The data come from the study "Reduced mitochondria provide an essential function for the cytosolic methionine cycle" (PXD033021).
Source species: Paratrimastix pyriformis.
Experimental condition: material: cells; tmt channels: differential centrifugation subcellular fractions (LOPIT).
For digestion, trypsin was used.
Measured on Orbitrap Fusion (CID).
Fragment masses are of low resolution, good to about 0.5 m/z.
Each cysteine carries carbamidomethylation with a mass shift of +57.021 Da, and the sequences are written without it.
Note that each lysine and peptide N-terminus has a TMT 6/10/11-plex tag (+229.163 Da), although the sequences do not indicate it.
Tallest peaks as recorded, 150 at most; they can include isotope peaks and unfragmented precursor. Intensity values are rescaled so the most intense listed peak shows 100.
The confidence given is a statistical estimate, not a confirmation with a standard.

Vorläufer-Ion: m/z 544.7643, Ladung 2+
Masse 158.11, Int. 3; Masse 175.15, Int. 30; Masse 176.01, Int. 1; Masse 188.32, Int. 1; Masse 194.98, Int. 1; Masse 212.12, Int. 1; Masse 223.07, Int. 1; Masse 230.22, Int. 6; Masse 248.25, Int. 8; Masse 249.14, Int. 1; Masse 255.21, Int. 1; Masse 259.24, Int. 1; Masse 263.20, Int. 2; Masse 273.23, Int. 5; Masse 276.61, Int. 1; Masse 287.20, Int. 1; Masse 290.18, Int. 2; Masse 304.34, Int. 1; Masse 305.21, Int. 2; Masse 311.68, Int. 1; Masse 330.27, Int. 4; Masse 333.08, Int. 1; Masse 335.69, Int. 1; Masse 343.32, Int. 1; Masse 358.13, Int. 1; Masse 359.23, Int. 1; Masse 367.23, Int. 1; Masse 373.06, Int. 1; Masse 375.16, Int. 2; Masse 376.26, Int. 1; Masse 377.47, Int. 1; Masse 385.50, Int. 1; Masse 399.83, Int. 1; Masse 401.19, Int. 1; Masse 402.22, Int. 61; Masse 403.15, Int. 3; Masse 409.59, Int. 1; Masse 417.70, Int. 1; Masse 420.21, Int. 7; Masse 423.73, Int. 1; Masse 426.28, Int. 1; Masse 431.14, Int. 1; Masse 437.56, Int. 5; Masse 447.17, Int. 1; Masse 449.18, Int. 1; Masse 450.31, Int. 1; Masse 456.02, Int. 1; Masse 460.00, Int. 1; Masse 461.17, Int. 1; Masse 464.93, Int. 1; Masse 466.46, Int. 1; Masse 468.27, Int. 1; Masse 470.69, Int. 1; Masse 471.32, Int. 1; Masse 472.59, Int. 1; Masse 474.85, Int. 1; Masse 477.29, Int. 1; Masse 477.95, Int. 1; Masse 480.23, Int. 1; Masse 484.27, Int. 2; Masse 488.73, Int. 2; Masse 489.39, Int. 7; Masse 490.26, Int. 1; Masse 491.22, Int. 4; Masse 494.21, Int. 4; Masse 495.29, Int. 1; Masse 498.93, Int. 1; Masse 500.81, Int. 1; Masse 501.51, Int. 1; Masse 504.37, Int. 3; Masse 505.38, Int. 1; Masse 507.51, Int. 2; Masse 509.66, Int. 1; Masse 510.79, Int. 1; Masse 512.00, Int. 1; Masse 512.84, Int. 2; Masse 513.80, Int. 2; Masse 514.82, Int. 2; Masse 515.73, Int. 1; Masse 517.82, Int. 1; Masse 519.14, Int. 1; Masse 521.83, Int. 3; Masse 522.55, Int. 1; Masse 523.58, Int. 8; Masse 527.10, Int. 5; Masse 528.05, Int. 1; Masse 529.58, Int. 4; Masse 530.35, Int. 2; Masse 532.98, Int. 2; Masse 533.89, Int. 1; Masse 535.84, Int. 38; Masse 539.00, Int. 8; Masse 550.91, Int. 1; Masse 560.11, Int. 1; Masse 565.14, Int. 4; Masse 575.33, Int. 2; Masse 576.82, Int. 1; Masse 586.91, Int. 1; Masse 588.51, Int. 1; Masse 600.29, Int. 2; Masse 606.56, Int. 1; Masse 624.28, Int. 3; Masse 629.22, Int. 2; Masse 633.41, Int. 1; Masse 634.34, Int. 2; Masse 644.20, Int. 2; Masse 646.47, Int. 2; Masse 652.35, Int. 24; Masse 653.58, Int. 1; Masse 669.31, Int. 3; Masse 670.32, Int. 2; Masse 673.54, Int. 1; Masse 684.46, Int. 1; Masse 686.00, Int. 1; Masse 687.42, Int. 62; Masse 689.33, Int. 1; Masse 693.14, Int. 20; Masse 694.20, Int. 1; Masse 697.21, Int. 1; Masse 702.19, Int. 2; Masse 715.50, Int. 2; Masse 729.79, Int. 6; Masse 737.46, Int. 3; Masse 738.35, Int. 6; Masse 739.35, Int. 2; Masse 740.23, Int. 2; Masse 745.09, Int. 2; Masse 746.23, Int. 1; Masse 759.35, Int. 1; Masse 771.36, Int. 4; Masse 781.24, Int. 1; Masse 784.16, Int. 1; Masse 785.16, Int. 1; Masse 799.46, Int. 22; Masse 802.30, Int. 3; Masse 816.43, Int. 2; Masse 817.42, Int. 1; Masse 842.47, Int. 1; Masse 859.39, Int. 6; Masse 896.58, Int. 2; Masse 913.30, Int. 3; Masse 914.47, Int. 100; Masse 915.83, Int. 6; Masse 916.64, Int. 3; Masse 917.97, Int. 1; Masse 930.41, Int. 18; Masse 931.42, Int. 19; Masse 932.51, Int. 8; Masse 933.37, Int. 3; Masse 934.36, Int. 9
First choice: GDSYFDR (99%)
PTMs: only the fixed ones
Calculated monoisotopic mass: 1087.5137 Da
Precursor mass error: +0.3 ppm
Bond coverage: 6 of 6
Protein match: CUB domain-containing protein (PAPYR_1095, A0ABQ8UVL7)
Residues: 424-430
Observed mass: 1087.514 Da
Order taken from the database: none
What each peak is: 914.47 (b6), 687.42 (y5), 402.22 (b2), 535.84 (parent-H2O 2+), 175.15 (y1), 652.35 (b4), 799.46 (b5), 489.39 (b3), 420.21 (y3-NH3), 273.23 (y2-NH3), 403.15 (b2 isotope), 158.11 (y1-NH3), 802.30 (y6), 669.31 (y5-H2O), 290.18 (y2), 490.26 (b3 isotope)